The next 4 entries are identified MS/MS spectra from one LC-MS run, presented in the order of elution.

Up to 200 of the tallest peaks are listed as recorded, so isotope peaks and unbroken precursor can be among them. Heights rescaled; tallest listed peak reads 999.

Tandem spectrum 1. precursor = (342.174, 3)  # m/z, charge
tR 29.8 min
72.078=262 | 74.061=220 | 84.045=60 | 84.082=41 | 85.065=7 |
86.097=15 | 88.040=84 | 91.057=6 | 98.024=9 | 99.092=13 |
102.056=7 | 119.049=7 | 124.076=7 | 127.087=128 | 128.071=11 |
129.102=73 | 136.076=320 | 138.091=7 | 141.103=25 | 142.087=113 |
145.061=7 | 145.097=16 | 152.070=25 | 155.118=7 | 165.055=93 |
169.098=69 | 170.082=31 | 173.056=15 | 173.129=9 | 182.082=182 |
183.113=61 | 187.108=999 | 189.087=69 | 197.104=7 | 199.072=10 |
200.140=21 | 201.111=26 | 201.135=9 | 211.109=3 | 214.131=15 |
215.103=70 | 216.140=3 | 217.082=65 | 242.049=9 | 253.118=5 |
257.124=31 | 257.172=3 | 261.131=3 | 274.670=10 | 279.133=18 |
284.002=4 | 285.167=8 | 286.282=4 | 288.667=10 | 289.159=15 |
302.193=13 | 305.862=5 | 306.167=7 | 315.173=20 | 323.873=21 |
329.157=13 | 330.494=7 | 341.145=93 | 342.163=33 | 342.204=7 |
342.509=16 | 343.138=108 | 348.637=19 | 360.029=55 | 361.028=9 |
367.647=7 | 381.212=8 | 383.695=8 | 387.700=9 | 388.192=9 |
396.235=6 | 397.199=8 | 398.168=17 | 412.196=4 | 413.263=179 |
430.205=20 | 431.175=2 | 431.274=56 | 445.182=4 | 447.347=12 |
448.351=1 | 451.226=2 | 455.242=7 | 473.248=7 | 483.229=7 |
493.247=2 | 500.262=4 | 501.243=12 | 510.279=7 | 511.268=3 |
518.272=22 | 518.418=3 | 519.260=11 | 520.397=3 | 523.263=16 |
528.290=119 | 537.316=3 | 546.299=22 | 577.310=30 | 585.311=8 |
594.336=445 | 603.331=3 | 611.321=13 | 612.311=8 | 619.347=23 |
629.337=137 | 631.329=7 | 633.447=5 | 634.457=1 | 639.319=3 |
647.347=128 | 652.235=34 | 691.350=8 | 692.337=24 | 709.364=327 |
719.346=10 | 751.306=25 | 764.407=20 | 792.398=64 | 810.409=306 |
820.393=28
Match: DVTDGRAKY - 0.99
Share of listed intensity explained: 59% | Stretches of unproven order: A7-K8
Assigned peaks:
187.108 → a2
594.336 → y5
709.364 → y6
136.076 → Y immonium
810.409 → y7
74.061 → T immonium
182.082 → y1
413.263 → int. GRAK
88.040 → a1
215.103 → b2
189.087 → int. TD-CO
217.082 → int. TD
792.398 → y7-H2O
84.082 → K-NH3 immonium
577.310 → y5-NH3
692.337 → y6-NH3
200.140 → int. AK
430.205 → int. TDGR
214.131 → int. GR
173.056 → int. DG
289.159 → y5-NH3 2+
329.157 → int. DGR
199.072 → int. TD-H2O
285.167 → int. GRA
397.199 → y7-NH3 2+
691.350 → y6-H2O
381.212 → y3
145.061 → int. DG-CO
455.242 → y8 2+
537.316 → y4
431.175 → b4

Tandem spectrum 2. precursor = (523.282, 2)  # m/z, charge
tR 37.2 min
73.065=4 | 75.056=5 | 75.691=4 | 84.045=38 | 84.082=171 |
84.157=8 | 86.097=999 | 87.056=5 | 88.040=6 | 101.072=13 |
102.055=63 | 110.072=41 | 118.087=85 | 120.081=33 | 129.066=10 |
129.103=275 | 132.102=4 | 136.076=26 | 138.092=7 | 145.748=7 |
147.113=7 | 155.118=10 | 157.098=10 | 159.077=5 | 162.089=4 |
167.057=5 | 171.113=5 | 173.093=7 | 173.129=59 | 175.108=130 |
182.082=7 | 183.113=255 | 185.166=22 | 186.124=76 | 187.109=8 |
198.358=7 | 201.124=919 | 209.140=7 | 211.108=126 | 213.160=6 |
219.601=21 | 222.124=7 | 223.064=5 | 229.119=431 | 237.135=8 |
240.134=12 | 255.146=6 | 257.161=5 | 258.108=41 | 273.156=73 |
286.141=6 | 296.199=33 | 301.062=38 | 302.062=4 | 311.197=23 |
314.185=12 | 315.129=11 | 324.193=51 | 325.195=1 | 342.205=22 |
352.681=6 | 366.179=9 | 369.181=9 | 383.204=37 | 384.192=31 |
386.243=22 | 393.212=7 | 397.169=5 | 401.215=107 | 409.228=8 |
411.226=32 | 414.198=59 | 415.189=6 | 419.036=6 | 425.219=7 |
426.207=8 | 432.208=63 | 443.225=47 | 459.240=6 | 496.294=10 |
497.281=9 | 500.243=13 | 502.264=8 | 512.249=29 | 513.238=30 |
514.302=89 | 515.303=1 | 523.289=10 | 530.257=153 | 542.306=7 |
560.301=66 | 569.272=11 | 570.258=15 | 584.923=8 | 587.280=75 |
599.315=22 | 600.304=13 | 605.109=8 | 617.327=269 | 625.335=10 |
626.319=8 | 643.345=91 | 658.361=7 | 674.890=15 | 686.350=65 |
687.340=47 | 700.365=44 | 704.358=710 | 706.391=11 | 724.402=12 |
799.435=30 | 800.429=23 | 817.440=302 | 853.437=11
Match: EVISGKQEGV - 0.99
Share of listed intensity explained: 75% | Stretches of unproven order: E1-V2, Q7-E8
Assigned peaks:
86.097 → L/I immonium
201.124 → a2
704.358 → y7
229.119 → b2
817.440 → y8
617.327 → y6
84.082 → K-NH3 immonium
175.108 → y2
211.108 → b2-H2O
401.215 → int. SGKQ
118.087 → y1
186.124 → int. GK
273.156 → int. SGK
560.301 → y5
686.350 → y7-H2O
432.208 → y4
102.055 → a1
414.198 → y4-H2O
324.193 → b3-H2O
687.340 → y7-NH3
443.225 → int. GKQE
258.108 → int. QE
84.045 → E-H2O immonium
411.226 → b4-H2O
799.435 → y8-H2O
800.429 → y8-NH3
599.315 → y6-H2O
386.243 → int. ISGK
185.166 → int. VI-CO
342.205 → b3
600.304 → y6-NH3
101.072 → Q immonium
314.185 → int. GKQ
724.402 → b7-H2O
853.437 → b8-H2O
315.129 → int. QEG
157.098 → y2-H2O
409.228 → y8 2+
415.189 → y4-NH3
286.141 → y3-H2O
213.160 → int. VI
352.681 → y7 2+
255.146 → int. SGK-H2O
257.161 → int. KQ
325.195 → b3-H2O isotope

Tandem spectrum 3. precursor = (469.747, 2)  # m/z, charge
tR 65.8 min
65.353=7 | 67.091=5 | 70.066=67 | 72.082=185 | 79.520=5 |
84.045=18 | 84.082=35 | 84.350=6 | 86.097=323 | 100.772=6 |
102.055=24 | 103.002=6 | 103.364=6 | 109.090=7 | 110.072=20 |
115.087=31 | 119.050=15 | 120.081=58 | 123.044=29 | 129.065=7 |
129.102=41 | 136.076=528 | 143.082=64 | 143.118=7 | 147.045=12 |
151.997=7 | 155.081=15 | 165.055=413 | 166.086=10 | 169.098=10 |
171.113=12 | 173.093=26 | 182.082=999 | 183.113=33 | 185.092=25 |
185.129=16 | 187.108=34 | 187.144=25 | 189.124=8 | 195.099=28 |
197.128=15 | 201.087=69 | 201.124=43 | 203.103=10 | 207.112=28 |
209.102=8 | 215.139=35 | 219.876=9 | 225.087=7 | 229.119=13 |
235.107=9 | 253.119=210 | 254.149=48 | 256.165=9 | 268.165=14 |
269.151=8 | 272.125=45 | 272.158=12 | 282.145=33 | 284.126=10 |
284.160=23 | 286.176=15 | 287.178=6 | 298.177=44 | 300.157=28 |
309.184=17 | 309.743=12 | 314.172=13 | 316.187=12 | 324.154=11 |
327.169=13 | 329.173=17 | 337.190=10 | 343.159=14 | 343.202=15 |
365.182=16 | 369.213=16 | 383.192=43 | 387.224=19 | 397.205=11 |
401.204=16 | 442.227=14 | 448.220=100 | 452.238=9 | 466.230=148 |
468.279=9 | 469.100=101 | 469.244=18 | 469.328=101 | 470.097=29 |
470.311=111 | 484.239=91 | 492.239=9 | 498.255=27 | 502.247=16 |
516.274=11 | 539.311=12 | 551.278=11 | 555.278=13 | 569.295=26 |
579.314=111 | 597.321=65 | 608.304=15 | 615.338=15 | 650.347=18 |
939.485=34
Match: EAVTTIAAY - 0.99
Share of listed intensity explained: 60% | Taxon: Homo sapiens | Stretches of unproven order: E1-A2
Assigned peaks:
182.082 → y1
136.076 → Y immonium
86.097 → L/I immonium
253.119 → y2
72.082 → V immonium
484.239 → b5-H2O
201.087 → b2
597.321 → b6-H2O
143.082 → int. AA
298.177 → int. TTI-H2O
383.192 → b4-H2O
201.124 → int. VT
215.139 → int. TI
282.145 → b3-H2O
183.113 → int. VT-H2O
115.087 → int. AA-CO
300.157 → b3
173.093 → a2
187.144 → int. TI-CO
185.092 → int. TT-H2O
102.055 → a1
387.224 → int. TTIA
84.045 → E-H2O immonium
502.247 → b5
401.204 → b4
185.129 → int. IA
197.128 → int. TI-H2O
615.338 → b6
286.176 → int. TIA
268.165 → int. TIA-H2O
316.187 → int. TTI
272.158 → a3
171.113 → int. AV
324.154 → y3
203.103 → int. TT
256.165 → int. IAA
235.107 → y2-H2O
143.118 → int. AV-CO
287.178 → int. TIA isotope

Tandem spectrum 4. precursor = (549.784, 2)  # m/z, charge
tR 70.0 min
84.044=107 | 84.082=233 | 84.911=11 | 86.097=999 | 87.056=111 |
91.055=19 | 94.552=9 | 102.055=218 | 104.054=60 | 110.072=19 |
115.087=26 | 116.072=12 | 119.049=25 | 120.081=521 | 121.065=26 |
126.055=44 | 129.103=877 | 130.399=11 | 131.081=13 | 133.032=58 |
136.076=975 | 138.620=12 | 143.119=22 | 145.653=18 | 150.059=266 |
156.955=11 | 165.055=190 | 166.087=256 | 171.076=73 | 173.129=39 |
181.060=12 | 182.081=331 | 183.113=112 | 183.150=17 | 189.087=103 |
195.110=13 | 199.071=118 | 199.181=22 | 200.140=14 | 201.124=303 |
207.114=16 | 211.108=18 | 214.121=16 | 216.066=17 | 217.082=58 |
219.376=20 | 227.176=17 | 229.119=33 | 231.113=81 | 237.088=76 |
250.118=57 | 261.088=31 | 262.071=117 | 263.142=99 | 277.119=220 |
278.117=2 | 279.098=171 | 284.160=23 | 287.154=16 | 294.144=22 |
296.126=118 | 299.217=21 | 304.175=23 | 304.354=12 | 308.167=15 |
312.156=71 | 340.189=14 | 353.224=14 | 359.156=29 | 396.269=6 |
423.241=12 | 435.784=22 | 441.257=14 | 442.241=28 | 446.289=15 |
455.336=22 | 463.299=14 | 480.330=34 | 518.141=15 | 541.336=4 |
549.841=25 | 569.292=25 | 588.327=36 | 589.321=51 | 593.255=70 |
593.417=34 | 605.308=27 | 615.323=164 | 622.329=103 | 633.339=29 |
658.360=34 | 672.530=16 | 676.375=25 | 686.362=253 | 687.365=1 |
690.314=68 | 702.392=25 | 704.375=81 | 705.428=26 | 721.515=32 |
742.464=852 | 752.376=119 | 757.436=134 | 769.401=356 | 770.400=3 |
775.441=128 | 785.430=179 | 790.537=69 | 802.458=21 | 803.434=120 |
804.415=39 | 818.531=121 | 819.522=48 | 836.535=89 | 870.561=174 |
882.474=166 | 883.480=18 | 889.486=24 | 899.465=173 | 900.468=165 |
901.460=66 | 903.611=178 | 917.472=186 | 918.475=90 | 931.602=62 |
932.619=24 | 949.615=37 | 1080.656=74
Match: ESIFRAVNY - 0.99
Share of listed intensity explained: 53% | Taxon: Homo sapiens | Stretches of unproven order: E1-S2
Assigned peaks:
86.097 → L/I immonium
136.076 → Y immonium
120.081 → F immonium
769.401 → y6
182.081 → y1
201.124 → int. SI
686.362 → b6-H2O
102.055 → a1
917.472 → b8
785.430 → b7-H2O
899.465 → b8-H2O
279.098 → y2-NH3
882.474 → y7
900.468 → b8-H2O isotope
615.323 → b5-H2O
803.434 → b7
752.376 → y6-NH3
199.071 → b2-H2O
296.126 → y2
183.113 → int. SI-H2O
87.056 → N immonium
84.044 → E-H2O immonium
189.087 → a2
622.329 → y5
918.475 → b8 isotope
704.375 → b6
312.156 → b3-H2O
217.082 → b2
173.129 → int. SI-CO
633.339 → b5
605.308 → y5-NH3
676.375 → a6
889.486 → a8
304.175 → int. FR
883.480 → y7 isotope
214.121 → int. VN
308.167 → b5-H2O 2+
441.257 → int. RAVN
770.400 → y6 isotope
687.365 → b6-H2O isotope

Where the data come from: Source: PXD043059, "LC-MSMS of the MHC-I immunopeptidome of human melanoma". The sample analysed here came from Homo sapiens. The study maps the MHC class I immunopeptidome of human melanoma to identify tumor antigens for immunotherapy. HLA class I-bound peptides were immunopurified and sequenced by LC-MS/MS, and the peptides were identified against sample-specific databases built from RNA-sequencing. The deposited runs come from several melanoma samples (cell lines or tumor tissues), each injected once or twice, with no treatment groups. Sample conditions: extract: MHC class I immunoprecipitated peptides. Take into account that no protease digestion was applied to these peptides. Mass spectrometer used: orbitrap.